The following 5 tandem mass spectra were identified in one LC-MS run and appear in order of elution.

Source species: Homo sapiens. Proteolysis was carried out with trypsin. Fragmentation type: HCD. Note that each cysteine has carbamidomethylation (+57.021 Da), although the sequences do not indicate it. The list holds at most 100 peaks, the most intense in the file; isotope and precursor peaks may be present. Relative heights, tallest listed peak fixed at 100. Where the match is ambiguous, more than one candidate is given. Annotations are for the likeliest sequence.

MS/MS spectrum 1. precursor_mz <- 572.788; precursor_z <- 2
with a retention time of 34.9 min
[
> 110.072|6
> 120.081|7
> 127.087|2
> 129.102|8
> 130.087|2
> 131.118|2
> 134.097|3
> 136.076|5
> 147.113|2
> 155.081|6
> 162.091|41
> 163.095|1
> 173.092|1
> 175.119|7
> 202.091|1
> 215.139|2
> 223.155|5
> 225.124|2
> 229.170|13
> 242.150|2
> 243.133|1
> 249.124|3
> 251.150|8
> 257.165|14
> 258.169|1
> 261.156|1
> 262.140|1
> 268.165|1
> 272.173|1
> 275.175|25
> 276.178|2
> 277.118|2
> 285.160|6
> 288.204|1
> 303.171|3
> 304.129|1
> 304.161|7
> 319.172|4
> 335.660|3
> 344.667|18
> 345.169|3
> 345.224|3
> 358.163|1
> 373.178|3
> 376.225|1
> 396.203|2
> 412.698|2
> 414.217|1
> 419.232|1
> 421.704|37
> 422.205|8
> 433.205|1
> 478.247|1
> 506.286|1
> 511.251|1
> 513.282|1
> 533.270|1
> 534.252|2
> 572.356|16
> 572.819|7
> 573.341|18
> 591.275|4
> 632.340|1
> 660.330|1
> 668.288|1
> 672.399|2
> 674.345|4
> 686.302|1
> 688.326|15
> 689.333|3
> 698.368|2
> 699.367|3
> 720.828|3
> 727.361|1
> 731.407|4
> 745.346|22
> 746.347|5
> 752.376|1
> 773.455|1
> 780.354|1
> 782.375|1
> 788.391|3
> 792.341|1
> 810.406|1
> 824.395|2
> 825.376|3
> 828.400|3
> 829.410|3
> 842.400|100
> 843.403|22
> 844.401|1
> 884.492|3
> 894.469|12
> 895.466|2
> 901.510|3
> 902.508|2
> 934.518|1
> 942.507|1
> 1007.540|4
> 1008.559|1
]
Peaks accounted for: y(1)+ 175.12, y(2)+ 304.16, y(3)+ 433.21, y(4)+ 534.25, y(5)+ 591.28, y(6)+ 688.33, y(6)++ 344.67, y(7)+ 745.35, y(7)++ 373.18, y(8)+ 842.40, y(8)++ 421.70, y(9)++ 478.25, b(2)+ 303.17, y(6)-H2O++ 335.66, y(8)-H2O+ 824.40, y(8)-NH3+ 825.38, y(8)-H2O++ 412.70, b(2)-H2O+ 285.16, a(1)+ 162.09, a(2)+ 275.18, int(PG-CO) 127.09, int(PG) 155.08, int(LPG) 268.17, immonium F 120.08, a(1)+ 13C 163.10, a(2)+ 13C 276.18, y(6)++ 13C 345.17, y(8)++ 13C 422.21, y(6)+ 13C 689.33, y(7)+ 13C 746.35, y(8)+ 13C 843.40, y(8)+ 13C2 844.40
Rank 1: (+42.01)-FLPGPGTEER
Confidence: high, 99%

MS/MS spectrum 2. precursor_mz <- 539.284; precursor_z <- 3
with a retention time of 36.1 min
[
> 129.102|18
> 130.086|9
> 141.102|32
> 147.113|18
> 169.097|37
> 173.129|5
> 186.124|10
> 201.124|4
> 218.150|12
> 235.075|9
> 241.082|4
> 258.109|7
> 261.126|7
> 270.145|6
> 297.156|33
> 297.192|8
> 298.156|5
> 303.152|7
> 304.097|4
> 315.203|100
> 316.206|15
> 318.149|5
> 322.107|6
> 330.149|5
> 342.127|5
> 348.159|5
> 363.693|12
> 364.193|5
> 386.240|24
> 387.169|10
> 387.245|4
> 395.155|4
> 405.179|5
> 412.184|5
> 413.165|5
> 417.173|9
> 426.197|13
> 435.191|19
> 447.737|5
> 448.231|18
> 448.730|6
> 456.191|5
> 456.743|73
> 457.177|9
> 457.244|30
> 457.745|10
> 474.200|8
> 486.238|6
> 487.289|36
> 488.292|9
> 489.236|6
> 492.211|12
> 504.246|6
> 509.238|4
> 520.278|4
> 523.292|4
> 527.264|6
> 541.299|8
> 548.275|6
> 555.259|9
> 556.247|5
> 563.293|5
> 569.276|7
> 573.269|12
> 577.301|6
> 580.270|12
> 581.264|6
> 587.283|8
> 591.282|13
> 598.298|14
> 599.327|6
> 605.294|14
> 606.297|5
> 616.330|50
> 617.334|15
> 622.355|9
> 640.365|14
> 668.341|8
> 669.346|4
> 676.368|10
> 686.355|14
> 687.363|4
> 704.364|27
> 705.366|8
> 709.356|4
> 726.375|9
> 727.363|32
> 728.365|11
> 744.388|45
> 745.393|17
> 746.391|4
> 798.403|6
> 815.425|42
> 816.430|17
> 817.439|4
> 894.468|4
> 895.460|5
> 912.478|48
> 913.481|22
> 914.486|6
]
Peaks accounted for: y(1)+ 147.11, y(2)+ 218.15, y(3)+ 315.20, y(4)+ 386.24, y(5)+ 487.29, y(6)+ 616.33, y(7)+ 744.39, y(8)+ 815.43, y(9)+ 912.48, y(9)++ 456.74, b(2)+ 201.12, b(4)+ 435.19, b(5)+ 548.28, b(6)+ 605.29, b(7)+ 704.36, y(1)-H2O+ 129.10, y(1)-NH3+ 130.09, y(3)-H2O+ 297.19, y(7)-H2O+ 726.38, y(7)-NH3+ 727.36, y(7)-H2O++ 363.69, y(8)-NH3+ 798.40, y(9)-H2O+ 894.47, y(9)-NH3+ 895.46, y(9)-H2O++ 447.74, y(9)-NH3++ 448.23, b(3)-H2O+ 270.15, b(6)-CH4SO+ 541.30, b(6)-H2O+ 587.28, b(7)-CH4SO+ 640.37, b(7)-H2O+ 686.36, a(2)+ 173.13, a(5)+ 520.28, a(6)+ 577.30, a(7)+ 676.37, int(PA-CO) 141.10, int(PA) 169.10, int(SM(+15.99)) 235.08, int(QE) 258.11, int(M(+15.99)L) 261.13, int(PAQ) 297.16, int(SSM(+15.99)-H2O) 304.10, int(M(+15.99)LG) 318.15, int(SSM(+15.99)) 322.11, int(SM(+15.99)L-H2O) 330.15, int(SM(+15.99)L) 348.16, int(SM(+15.99)LG) 405.18, int(PAQE) 426.20, int(PAQ) 13C 298.16, y(3)+ 13C 316.21, y(7)-H2O++ 13C 364.19, y(4)+ 13C 387.25, y(9)-NH3++ 13C 448.73, y(9)++ 13C 457.24, y(9)++ 13C2 457.75, y(5)+ 13C 488.29, b(6)+ 13C 606.30, y(6)+ 13C 617.33, b(7)-H2O+ 13C 687.36, b(7)+ 13C 705.37, y(7)-NH3+ 13C 728.37, y(7)+ 13C 745.39, y(7)+ 13C2 746.39, y(8)+ 13C 816.43, y(8)+ 13C2 817.44, y(9)+ 13C 913.48, y(9)+ 13C2 914.49
Rank 1: LSSM(+15.99)LGVPAQETAPAK
Confidence: high, 99%

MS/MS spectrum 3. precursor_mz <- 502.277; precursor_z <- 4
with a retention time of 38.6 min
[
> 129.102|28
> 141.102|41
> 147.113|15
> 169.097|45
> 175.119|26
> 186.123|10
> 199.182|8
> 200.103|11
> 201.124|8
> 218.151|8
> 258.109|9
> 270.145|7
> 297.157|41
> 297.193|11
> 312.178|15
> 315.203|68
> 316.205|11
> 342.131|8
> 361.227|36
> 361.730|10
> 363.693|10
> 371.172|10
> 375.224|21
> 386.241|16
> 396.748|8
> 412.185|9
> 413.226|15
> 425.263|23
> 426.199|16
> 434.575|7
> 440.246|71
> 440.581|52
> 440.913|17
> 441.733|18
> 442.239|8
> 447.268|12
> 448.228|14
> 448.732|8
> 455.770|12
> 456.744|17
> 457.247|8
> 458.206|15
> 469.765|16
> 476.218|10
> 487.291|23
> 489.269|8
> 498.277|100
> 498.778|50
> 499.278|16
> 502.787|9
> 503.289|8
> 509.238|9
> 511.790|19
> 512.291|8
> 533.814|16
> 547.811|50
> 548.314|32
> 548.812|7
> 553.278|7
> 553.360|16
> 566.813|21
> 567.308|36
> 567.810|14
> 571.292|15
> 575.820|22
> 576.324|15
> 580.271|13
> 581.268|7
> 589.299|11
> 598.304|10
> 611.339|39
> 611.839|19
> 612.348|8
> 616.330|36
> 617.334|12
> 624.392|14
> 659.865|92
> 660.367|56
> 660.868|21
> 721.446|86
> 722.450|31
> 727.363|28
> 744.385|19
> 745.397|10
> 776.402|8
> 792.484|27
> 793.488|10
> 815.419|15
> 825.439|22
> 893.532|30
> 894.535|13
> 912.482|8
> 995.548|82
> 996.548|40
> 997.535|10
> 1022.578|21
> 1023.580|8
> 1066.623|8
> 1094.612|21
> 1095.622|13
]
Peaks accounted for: y(1)+ 147.11, y(2)+ 218.15, y(3)+ 315.20, y(4)+ 386.24, y(5)+ 487.29, y(6)+ 616.33, y(7)+ 744.39, y(8)+ 815.42, y(9)+ 912.48, y(9)++ 456.74, b(7)+ 825.44, b(7)++ 413.23, b(8)++ 469.77, b(9)+ 995.55, b(9)++ 498.28, b(10)+ 1094.61, b(10)++ 547.81, y(1)-H2O+ 129.10, y(2)-NH3+ 201.12, y(3)-H2O+ 297.19, y(7)-NH3+ 727.36, y(7)-H2O++ 363.69, y(9)-NH3++ 448.23, b(9)-H2O++ 489.27, a(10)+ 1066.62, int(TAP) 270.15, int(PAQ) 297.16, int(PAQE) 426.20, y(3)+ 13C 316.21, y(9)-NH3++ 13C 448.73, y(9)++ 13C 457.25, b(9)++ 13C 498.78, b(9)++ 13C2 499.28, b(10)++ 13C 548.31, b(10)++ 13C2 548.81, y(6)+ 13C 617.33, b(9)+ 13C 996.55, b(10)+ 13C 1095.62
Rank 1: IHRLSSMLGVPAQETAPAK
Confidence: high, 99%

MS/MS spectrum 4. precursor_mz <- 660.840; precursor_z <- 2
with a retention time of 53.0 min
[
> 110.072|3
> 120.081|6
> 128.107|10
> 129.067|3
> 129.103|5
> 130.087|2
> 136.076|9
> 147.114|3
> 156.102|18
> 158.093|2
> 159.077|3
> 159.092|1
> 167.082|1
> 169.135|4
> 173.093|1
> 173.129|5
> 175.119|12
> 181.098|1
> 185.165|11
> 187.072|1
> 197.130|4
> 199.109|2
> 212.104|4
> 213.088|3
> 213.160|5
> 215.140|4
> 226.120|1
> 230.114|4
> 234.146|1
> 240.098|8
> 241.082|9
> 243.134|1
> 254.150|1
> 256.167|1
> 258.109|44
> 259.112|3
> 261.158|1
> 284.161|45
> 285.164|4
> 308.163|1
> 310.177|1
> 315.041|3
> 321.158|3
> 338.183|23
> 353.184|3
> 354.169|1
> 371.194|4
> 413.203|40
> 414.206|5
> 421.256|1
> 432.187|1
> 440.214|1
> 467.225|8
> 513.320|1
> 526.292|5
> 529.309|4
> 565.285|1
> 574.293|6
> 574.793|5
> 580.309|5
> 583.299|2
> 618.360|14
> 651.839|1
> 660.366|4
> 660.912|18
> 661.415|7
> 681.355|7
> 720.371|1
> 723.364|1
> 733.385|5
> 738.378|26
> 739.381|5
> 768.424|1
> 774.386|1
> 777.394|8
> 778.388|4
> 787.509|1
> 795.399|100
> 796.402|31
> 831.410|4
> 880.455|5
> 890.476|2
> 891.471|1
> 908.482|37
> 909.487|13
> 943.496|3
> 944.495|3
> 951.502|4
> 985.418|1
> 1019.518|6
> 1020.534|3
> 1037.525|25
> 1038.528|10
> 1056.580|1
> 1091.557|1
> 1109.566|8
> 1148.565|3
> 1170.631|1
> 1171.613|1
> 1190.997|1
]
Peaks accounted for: y(1)+ 175.12, y(2)+ 338.18, y(3)+ 467.23, y(4)+ 580.31, y(5)+ 681.36, y(6)+ 738.38, y(7)+ 795.40, y(8)+ 908.48, y(9)+ 1037.53, b(1)+ 156.10, b(2)+ 284.16, b(3)+ 413.20, b(4)+ 526.29, y(1)-NH3+ 158.09, y(2)-NH3+ 321.16, y(6)-H2O+ 720.37, y(7)-H2O+ 777.39, y(8)-H2O+ 890.48, y(9)-H2O+ 1019.52, y(10)-NH3+ 1148.57, y(10)-H2O++ 574.29, b(7)-H2O+ 723.36, a(1)+ 128.11, a(2)+ 256.17, p-H2O++ 651.84, int(GT) 159.08, int(TL-H2O) 197.13, int(TL) 215.14, int(QE-CO) 230.11, int(QE-H2O) 240.10, int(EL) 243.13, int(QE) 258.11, int(QEL-H2O) 353.18, int(QEL) 371.19, immonium Y 136.08, int(QE) 13C 259.11, b(2)+ 13C 285.16, b(3)+ 13C 414.21, y(10)-H2O++ 13C 574.79, y(6)+ 13C 739.38, y(7)+ 13C 796.40, y(8)+ 13C 909.49, y(9)+ 13C 1038.53
Rank 1: (+42.01)-LQELGGTLEYR
Confidence: high, 99%

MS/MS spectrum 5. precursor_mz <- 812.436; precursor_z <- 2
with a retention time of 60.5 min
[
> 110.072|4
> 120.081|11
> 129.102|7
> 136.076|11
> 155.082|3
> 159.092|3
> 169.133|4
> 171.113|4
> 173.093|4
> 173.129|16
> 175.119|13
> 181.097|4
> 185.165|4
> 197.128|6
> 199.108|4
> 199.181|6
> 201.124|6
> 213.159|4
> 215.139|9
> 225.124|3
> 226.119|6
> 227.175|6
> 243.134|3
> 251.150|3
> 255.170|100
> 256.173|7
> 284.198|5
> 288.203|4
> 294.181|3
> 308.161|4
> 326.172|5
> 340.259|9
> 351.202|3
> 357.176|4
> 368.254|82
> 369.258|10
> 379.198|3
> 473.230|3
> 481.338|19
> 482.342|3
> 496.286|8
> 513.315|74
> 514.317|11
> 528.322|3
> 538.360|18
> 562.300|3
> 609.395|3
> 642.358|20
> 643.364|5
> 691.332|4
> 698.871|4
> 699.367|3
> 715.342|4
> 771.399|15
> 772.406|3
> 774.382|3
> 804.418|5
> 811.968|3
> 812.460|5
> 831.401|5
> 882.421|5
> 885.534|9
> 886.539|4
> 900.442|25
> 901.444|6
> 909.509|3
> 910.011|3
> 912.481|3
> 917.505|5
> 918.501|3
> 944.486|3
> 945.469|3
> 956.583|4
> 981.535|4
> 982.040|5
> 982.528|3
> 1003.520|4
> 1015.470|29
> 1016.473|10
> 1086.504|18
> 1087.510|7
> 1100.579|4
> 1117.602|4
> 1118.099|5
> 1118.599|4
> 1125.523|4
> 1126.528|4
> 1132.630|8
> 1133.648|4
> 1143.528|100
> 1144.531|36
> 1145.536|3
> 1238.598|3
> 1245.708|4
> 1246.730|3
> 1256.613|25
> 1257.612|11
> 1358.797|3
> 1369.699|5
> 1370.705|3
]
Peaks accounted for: y(1)+ 175.12, y(2)+ 288.20, y(4)+ 513.32, y(5)+ 642.36, y(6)+ 771.40, y(7)+ 900.44, y(8)+ 1015.47, y(9)+ 1086.50, y(10)+ 1143.53, y(11)+ 1256.61, y(12)+ 1369.70, b(2)+ 255.17, b(3)+ 368.25, b(4)+ 481.34, b(5)+ 538.36, b(6)+ 609.40, y(4)-NH3+ 496.29, y(10)-H2O+ 1125.52, y(11)-H2O+ 1238.60, a(2)+ 227.18, a(3)+ 340.26, int(LG) 171.11, int(VL-CO) 185.17, int(VL) 213.16, int(PQ) 226.12, int(LLG) 284.20, int(LGAD) 357.18, b(2)+ 13C 256.17, b(3)+ 13C 369.26, b(4)+ 13C 482.34, y(4)+ 13C 514.32, y(5)+ 13C 643.36, y(6)+ 13C 772.41, y(7)+ 13C 901.44, y(8)+ 13C 1016.47, y(9)+ 13C 1087.51, y(10)-H2O+ 13C 1126.53, y(10)+ 13C 1144.53, y(10)+ 13C2 1145.54, y(11)+ 13C 1257.61, y(12)+ 13C 1370.71
Rank 1: (+42.01)-LVLLGADEEEPQLR
Confidence: high, 99%